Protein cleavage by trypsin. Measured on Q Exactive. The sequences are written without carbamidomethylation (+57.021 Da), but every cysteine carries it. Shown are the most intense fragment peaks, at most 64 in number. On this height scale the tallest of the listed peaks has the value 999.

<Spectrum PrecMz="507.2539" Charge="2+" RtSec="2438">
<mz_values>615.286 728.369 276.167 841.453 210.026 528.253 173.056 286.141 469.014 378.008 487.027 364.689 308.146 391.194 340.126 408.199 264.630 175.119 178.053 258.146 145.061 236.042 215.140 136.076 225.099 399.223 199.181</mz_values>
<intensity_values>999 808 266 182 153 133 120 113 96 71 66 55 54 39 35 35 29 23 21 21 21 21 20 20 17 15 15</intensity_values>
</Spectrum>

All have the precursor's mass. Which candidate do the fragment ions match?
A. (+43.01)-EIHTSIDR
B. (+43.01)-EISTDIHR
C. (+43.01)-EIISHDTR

(+43.01)-EIISHDTR, candidate C.

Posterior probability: 90%
Fragment matches:
615.286: y5
728.369: y6
276.167: y2
841.453: y7
528.253: y4
173.056: b1
286.141: b2
364.689: y6++
308.146: y5++
391.194: y3
340.126: SHD internal
264.630: y4++
175.119: y1
258.146: a2
145.061: a1
225.099: SH internal
399.223: b3